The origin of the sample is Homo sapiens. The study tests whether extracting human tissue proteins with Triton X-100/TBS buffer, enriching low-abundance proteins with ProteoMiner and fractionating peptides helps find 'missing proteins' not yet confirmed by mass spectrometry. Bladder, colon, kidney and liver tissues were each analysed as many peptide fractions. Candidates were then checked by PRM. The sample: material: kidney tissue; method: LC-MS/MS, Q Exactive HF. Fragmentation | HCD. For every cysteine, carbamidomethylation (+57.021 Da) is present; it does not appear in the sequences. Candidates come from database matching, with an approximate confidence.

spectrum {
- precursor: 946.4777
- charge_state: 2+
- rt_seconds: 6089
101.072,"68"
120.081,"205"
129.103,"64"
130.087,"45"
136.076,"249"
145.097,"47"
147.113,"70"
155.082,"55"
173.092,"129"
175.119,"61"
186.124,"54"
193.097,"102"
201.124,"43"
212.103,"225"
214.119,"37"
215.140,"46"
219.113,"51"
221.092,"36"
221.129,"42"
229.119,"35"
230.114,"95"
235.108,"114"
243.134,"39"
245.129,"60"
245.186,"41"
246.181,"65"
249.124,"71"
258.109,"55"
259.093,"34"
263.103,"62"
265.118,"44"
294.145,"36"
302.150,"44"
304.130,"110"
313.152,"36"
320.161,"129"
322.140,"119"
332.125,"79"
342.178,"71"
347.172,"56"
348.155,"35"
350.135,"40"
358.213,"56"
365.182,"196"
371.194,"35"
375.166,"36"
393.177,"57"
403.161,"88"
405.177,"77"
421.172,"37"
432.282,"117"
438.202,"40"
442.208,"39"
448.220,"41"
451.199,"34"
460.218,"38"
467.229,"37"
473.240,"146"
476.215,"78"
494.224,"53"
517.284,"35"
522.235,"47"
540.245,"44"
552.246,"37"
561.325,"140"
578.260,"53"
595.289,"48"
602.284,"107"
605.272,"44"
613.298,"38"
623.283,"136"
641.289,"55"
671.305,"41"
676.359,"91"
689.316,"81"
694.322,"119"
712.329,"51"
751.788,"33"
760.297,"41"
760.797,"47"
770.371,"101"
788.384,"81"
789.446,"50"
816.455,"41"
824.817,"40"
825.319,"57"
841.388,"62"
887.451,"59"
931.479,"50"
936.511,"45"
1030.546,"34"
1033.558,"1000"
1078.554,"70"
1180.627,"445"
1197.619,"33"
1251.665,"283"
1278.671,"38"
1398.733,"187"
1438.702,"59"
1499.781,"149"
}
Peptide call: ATGYTFAFPFLDESVVK (prob. 99%)
Modifications: none
Mass error: +0.3 ppm
Source protein: Flavin-containing monooxygenase 1 (FMO1, Q01740)
Residues: 328-344
Neutral mass: 1890.941 Da
Fragment annotation:
120.081  imm. F
129.103  y1-H2O+
130.087  y1-NH3+
136.076  imm. Y
145.097  a2+
147.113  y1+
155.082  b2-H2O+
173.092  b2+
193.097  int. GY-CO
201.124  int. LD-CO
212.103  b3-H2O+
219.113  int. FA
221.092  int. GY
221.129  int. TF-CO
229.119  int. LD
230.114  b3+
245.129  int. FP
246.181  y2+
249.124  int. TF
265.118  int. YT
302.150  int. TFA-H2O
304.130  int. TGY-H2O
320.161  int. TFA
322.140  int. TGY
358.213  int. PFL
365.182  a4+
375.166  b4-H2O+
393.177  b4+
432.282  y4+
467.229  int. TFAF
473.240  int. PFLD
476.215  b5-H2O+
494.224  b5+
517.284  y9++
561.325  y5+
602.284  int. PFLDE
613.298  a6+
623.283  b6-H2O+
641.289  b6+
676.359  y6+
689.316  int. PFLDES
694.322  b7-H2O+
712.329  b7+
841.388  b8-H2O+
936.511  y8+
1033.558  y9+
1180.627  y10+
1251.665  y11+
1398.733  y12+
1499.781  y13+